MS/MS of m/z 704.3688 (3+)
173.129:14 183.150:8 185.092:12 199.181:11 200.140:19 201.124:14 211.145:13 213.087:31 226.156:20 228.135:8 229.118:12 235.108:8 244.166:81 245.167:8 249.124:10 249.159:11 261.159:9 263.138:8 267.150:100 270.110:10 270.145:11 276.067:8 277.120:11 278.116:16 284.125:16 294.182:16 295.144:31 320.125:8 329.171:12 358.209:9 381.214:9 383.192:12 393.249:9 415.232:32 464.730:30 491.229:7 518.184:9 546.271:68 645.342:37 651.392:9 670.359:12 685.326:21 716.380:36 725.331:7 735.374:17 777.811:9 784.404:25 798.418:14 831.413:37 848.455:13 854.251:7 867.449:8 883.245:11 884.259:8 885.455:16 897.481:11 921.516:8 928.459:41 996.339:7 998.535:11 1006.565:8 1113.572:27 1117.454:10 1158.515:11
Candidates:
* C[+57.0215]DAKPIISIDTINYNVFK, 0.99
Modifications: carbamidomethylation on C1 | Error: +3.6 ppm | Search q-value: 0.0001 | Stretches of unproven order: C1-D2, A3-I6, Y14-N15, F17-K18
Assigned peaks:
294.182 → y2
393.249 → y3
670.359 → y5
784.404 → y6
897.481 → y7
276.067 → b2
685.326 → b6
798.418 → b7
885.455 → b8
998.535 → b9
1113.572 → b10
278.116 → b5-NH3^2
867.449 → b8-H2O

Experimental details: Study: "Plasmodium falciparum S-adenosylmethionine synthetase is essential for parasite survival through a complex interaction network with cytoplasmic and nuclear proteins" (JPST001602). Sample conditions: organism: Plasmodium falciparum; strain: NF54; extract: streptavidin pull-down of biotinylated proteins; method: nanoLC-MS/MS Orbitrap Exploris 480 DDA positive mode. enzyme=trypsin. Peptide fragmentation: HCD.